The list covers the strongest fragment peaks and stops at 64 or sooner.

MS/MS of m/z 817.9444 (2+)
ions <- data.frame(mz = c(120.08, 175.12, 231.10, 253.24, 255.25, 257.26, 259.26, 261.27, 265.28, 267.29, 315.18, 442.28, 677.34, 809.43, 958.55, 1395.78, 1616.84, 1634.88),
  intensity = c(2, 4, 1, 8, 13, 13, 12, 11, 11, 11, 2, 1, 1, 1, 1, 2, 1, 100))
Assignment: [TMTpro]-QEDLFQQPGLR
ID confidence: 90%
Calculated mass: 1633.8749 Da
Mass error: -0.4 ppm
Matched intensity: 57%
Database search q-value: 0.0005
Neutral mass: 1633.874 Da
Fragment assignments: [(120.08, "imm. F"), (175.12, "y_1"), (442.28, "y_4"), (677.34, "b_3"), (809.43, "parent-NH3^2"), (958.55, "y_8"), (1634.88, "parent")]

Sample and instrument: Sample organism: Cricetulus griseus. Sample details: run type: fraction series; strain: CHO-K1 GS; material: cells; extract: tryptic peptides, high pH reversed-phase fraction; fraction: fraction 2. The protease used was trypsin. Recorded on timsTOF Pro.